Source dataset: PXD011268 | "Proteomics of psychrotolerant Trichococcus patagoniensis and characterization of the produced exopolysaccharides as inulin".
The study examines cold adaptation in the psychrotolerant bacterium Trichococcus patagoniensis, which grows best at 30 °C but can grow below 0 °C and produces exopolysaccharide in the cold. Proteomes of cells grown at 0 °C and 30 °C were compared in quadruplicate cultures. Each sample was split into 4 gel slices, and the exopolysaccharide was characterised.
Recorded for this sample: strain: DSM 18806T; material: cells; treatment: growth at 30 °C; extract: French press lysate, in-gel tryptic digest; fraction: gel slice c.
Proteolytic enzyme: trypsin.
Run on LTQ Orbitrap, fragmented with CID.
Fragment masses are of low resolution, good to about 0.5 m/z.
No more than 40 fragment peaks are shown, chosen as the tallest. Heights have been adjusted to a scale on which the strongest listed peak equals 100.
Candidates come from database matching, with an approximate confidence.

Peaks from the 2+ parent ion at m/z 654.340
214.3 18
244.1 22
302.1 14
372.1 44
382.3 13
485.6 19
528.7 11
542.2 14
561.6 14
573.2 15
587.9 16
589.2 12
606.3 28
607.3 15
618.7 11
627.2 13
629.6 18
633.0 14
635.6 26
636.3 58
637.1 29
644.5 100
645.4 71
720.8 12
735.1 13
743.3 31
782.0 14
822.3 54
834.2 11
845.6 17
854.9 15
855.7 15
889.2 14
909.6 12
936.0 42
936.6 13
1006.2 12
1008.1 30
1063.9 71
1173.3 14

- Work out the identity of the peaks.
    244.1 y2 +PK
  372.1 y3 +Q
  822.3 y7
  573.2 b5
  587.9 y10-H2O 2+

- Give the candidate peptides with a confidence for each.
  DALWSSYLQPK, 99%

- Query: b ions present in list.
  b5.